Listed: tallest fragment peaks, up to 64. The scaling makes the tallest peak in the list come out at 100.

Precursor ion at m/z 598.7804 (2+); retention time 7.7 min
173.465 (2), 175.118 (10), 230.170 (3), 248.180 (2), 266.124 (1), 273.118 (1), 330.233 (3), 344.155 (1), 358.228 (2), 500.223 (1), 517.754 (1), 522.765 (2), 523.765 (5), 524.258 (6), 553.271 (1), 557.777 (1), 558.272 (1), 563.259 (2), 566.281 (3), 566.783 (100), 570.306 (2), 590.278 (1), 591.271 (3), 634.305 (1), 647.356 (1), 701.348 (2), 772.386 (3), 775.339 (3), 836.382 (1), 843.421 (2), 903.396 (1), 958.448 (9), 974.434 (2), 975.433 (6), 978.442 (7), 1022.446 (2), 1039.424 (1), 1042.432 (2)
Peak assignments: {"y1": 175.12, "cleaved tag": 230.17, "y2-NH3": 273.12, "a1": 330.23, "y3-NH3": 344.16, "b1": 358.23, "y5": 563.26, "prec-CH4SO(2+)": 566.78, "b3-CH4SO": 570.31, "b3": 634.31, "b4-CH4SO": 701.35, "b5-CH4SO": 772.39, "y7-CH4SO": 775.34, "b5": 836.38, "b6-CH4SO": 843.42, "b7-CH4SO": 958.45, "b7": 1022.45}
ID: [TMT6plex]-QM[Oxidation]EMAADR - 90%
Mods: a TMT 6/10/11-plex tag on the N-terminus and oxidation on M2
Intensity explained: 75%
Bonds covered: 4 of 7
Source protein: Pyruvate dehydrogenase E1 component subunit alpha, mitochondrial (CTHT_0069820, G0SHF3)
Residues: 92-99
Measured neutral mass: 1195.546 Da
Order taken from the database: M2-E3, M4-A5, A6-D7

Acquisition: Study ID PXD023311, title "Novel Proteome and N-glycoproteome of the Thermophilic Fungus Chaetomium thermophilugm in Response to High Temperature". Taxon: Thermochaetoides thermophila. The sample: strain: CGMCC 3.17990; material: mycelium; medium: CCM medium; time: 3 days growth; temperature: 30, 50 and 55 °C mixed in one TMT set; fraction: 5. Protease for the digest: trypsin. The measurements used Q Exactive Plus as the mass spectrometer and HCD for fragmentation.